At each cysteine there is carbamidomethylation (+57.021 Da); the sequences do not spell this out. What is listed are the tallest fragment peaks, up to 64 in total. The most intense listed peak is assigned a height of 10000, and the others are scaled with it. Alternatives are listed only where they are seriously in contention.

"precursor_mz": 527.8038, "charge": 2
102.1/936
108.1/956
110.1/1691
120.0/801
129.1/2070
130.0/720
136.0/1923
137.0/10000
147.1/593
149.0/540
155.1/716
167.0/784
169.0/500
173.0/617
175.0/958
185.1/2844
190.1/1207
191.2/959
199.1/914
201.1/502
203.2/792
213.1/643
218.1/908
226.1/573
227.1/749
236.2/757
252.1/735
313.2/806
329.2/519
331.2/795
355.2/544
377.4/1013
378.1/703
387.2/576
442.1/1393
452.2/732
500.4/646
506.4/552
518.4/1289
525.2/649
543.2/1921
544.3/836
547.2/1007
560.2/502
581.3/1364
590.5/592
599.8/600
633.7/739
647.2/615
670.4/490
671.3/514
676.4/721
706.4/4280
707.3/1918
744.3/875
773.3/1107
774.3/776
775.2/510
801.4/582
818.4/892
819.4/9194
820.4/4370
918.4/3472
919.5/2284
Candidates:
1. K[Label:13C(6)15N(2)]VLYTGAER[Label:13C(6)15N(4)] (99%)
Calculated monoisotopic mass: 1053.5938 Da
Precursor mass error: -0.7 ppm
Explained intensity: 46%
Bond coverage: 7 of 8
From protein: Microprocessor complex subunit DGCR8 (DGCR8, Q8WYQ5)
Species: Homo sapiens
Precursor neutral mass: 1053.593 Da
Order taken from the database: A7-E8
Fragment annotation: 819.4 y7, 820.4 y7 M+1, 706.4 y6, 918.4 y8, 185.1 y1, 919.5 y8 M+1, 136.0 immonium Y, 543.2 y5, 707.3 y6 M+1, 442.1 y4, 218.1 b2-H2O, 544.3 y5 M+1, 331.2 b3-H2O, 167.0 y1-H2O, 236.2 b2, 525.2 y5-H2O, 801.4 y7-H2O, 670.4 b6

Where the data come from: Source species: Homo sapiens. The instrument used was Orbitrap Fusion. The fragment scans are low resolution (about ±0.5 m/z).